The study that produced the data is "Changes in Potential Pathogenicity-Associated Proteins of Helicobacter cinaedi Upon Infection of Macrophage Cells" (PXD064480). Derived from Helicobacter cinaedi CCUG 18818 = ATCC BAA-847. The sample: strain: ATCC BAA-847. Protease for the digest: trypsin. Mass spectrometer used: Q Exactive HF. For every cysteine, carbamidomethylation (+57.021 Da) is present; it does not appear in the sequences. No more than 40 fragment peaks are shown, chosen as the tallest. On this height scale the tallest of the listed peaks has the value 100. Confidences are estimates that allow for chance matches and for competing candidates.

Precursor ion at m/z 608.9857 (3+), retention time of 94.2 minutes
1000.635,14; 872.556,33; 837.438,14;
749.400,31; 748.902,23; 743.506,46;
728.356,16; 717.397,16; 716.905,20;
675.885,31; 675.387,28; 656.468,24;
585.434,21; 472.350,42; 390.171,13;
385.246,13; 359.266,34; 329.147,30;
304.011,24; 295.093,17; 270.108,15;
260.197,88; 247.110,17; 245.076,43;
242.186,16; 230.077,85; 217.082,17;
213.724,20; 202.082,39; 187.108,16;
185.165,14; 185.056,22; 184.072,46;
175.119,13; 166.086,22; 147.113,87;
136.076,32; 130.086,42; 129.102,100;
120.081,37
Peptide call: NDVM(+15.99)SFDKESAILVLK
Match confidence: 0.99
Theoretical neutral mass: 1823.9339 Da
Precursor mass error: +0.7 ppm
Matched intensity: 73%
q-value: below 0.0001
From protein: 50S ribosomal protein L3 (rplC, A0AAI8MLM1)
Position in protein: 160-175
Stretches of unproven order: N1-D2, S5-D7
Annotation:
129.102  y1-H2O
260.197  y2
147.113  y1
230.077  b2
743.506  y7
472.350  y4
130.086  y1-NH3
202.082  a2
120.081  imm(F)
359.266  y3
872.556  y8
749.400  y13++ isotope
675.885  y12++ isotope
329.147  b3
675.387  y12++
656.468  y6
748.902  y13++
585.434  y5
716.905  y13-CH4SO++
247.110  int(VM(+15.99))
217.082  int(ES)
242.186  y2-H2O
1000.635  y9
385.246  int(SAIL)